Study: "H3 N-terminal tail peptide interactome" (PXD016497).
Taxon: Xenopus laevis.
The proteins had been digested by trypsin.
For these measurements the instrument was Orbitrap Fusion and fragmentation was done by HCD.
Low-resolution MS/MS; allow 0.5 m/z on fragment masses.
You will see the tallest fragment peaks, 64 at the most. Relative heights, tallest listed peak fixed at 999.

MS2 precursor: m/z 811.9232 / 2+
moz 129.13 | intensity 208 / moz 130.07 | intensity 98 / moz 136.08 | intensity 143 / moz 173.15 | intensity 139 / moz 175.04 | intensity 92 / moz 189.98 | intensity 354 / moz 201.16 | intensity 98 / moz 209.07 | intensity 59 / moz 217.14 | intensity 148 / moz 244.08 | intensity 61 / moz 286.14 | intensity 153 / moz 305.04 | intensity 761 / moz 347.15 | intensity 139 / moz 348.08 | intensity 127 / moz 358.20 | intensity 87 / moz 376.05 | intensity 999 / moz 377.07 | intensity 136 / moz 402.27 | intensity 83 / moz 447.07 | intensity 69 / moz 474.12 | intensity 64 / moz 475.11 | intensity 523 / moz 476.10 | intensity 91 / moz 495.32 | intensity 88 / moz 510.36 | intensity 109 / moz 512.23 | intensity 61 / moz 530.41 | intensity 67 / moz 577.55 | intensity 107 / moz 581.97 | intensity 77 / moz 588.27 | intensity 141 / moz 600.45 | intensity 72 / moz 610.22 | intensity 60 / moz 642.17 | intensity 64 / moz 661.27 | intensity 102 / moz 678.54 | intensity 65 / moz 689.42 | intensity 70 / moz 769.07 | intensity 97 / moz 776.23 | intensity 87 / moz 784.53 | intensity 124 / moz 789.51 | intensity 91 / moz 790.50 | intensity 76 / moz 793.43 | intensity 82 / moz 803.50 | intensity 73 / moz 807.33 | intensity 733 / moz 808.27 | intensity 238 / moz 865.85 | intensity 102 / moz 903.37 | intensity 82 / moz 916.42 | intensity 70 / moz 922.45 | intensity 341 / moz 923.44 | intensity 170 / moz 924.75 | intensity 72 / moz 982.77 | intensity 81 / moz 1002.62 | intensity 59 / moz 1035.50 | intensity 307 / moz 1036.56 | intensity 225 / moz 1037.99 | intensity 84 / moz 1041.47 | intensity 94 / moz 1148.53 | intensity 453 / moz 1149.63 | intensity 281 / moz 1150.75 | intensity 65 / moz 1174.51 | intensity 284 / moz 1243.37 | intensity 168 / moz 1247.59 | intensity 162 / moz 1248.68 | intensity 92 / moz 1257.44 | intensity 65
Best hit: [Acetyl]-M[Oxidation]DAVLLDPSLYTVK, probability 99%
Chemical formula: C73H119N15O24S | Calculated monoisotopic mass: 1621.8273 Da | Explained intensity: 63% | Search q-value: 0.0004 | Order not shown by the fragments: P8-L10, T12-K14
Peaks accounted for: 129.13 y1-H2O; 136.08 Imm-Y; 189.98 b1; 305.04 b2; 347.15 y3; 376.05 b3; 377.07 b3 13C; 447.07 a4; 475.11 b4; 476.10 b4 13C; 510.36 y4; 588.27 b5; 807.33 y7; 808.27 y7 13C; 922.45 y8; 923.44 y8 13C; 1035.50 y9; 1036.56 y9 13C; 1148.53 y10; 1149.63 y10 13C; 1247.59 y11; 1248.68 y11 13C